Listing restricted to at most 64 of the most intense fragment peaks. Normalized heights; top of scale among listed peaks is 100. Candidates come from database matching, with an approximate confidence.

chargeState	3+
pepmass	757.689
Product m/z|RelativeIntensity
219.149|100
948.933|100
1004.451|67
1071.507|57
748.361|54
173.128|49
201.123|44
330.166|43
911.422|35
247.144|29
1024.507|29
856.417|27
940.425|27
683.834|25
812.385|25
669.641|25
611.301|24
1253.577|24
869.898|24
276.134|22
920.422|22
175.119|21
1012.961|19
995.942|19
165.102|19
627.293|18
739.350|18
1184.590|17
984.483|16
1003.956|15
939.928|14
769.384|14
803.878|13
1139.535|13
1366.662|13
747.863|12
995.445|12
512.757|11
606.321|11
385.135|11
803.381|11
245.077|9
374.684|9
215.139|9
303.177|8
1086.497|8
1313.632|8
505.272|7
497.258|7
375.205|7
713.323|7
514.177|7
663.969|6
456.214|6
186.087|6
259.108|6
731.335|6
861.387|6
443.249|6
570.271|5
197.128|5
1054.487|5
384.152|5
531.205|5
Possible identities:
- VFQGTDEQLNDLYHNH[Carbamidomethyl]QR	0.90
Calculated mass: 2270.0465 Da
Order taken from the database: none
Labelled peaks:
  219.149 a2
  948.933 y15++
  1004.451 y16-NH3++
  748.361 y5
  911.422 y6
  247.144 b2
  1024.507 y7
  940.425 y15-NH3++
  683.834 y10++
  812.385 y12++
  611.301 y4
  1253.577 y9
  869.898 y13++
  276.134 internal FQ
  920.422 y14++
  175.119 y1
  1012.961 y16++
  627.293 y9++
  739.350 y11-NH3++
  1003.956 y16-H2O++
  939.928 y15-H2O++
  803.878 y12-NH3++
  1139.535 y8
  1366.662 y10
  747.863 y11++
  512.757 y7++
  803.381 y12-H2O++
  245.077 internal DE
  374.684 y5++
  303.177 y2
  1086.497 y17++
  497.258 y3
  375.205 b3
  456.214 y6++
  186.087 internal QG
  731.335 y5-NH3
  861.387 y13-NH3++
  570.271 y8++

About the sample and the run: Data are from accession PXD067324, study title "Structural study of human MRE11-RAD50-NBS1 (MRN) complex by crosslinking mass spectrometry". The biological source of the sample is Homo sapiens. Sample conditions: material: purified recombinant MRN complex with ATM and DNA; strain: Expi293F (expression host); treatment: BS3 crosslinking with 80 bp dsDNA, ATP and ATM; extract: in-gel trypsin digest. Proteins were subjected to digestion with trypsin. These spectra were measured on Orbitrap Exploris 480. Processing: isotope clusters collapsed and converted to charge 1; other peaks left as measured.